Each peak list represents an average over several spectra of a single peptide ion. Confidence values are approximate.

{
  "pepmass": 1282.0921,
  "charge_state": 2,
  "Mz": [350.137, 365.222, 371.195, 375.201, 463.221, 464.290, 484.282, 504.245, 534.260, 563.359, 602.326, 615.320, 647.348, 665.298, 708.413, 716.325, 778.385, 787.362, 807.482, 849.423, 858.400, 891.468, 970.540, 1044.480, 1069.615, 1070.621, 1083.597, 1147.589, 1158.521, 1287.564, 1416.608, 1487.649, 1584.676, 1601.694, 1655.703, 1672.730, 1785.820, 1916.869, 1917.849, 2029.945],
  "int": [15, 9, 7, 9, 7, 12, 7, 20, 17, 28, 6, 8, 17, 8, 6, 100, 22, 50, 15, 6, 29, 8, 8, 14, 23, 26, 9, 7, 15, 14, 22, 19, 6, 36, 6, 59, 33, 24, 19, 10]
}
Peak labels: {"375.20": "y3", "504.25": "y4", "716.33": "y6", "787.36": "y7", "858.40": "y8", "1044.48": "y9", "1158.52": "y10", "1287.56": "y11", "1416.61": "y12", "1487.65": "y13", "1601.69": "y14", "1672.73": "y15", "1785.82": "y16", "1916.87": "y17", "2029.95": "y18", "350.14": "b3", "463.22": "b4", "534.26": "b5", "647.35": "b6", "778.39": "b7", "891.47": "b8", "1147.59": "b11", "1584.68": "y14-NH3", "1655.70": "y15-NH3", "371.20": "internal ADLA", "1917.85": "y17 iso1"}
Leading candidate: YADLALMIANAEENWAAPDEAER (99%)
Calculated monoisotopic mass: 2562.1697 Da
Explained intensity: 77%
Order not shown by the fragments: Y1-D3, P18-D19, A21-R23

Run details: The sample comes from Escherichia coli. Fragmentation method: HCD.